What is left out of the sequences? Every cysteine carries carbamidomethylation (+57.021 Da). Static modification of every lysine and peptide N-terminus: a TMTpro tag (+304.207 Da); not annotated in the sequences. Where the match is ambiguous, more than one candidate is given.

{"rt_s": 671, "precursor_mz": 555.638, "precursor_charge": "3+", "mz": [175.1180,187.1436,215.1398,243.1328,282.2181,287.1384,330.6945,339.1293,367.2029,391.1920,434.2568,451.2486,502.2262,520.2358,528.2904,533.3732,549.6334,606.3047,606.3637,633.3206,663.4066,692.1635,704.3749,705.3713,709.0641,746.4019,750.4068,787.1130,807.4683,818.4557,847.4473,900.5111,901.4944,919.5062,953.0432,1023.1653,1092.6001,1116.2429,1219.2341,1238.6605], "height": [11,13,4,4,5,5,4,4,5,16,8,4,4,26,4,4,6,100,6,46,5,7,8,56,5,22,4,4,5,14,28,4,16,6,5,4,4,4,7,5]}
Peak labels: y1 at 175.12; internal LT-CO at 187.14; internal LT at 215.14; internal LE at 243.13; y2-NH3 at 287.14; y3 at 391.19; b1 at 434.26; y4-H2O at 502.23; y4 at 520.24; parent-H2O^3 at 549.63; b3 at 606.30; y5 at 633.32; b4 at 705.37; y6 at 746.40; b5 at 818.46; y7 at 847.45; b6-H2O at 901.49; b6 at 919.51
First choice: EGDVLTLLESER (0.99)
Modifications: only the fixed ones
Formula: C65[13C]7H122N16[15N]2O26
Matched intensity: 78%
Backbone bonds with an ion: 9 of 11
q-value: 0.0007
Protein match: Small ribosomal subunit protein eS28 (RPS28, P62857)
Position in protein: 52-63
Taxon: Homo sapiens
Precursor neutral mass: 1663.892 Da
Residues the ladder does not order: G2-D3, S10-E11

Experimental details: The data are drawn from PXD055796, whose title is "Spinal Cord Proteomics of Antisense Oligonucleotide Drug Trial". Biological source: Homo sapiens. Sample details: run type: fraction series; material: spinal cord tissue; extract: high-pH reversed-phase peptide fraction; fraction: 54. Digestion enzyme: trypsin. Spectra from Orbitrap Astral, fragmentation method HCD.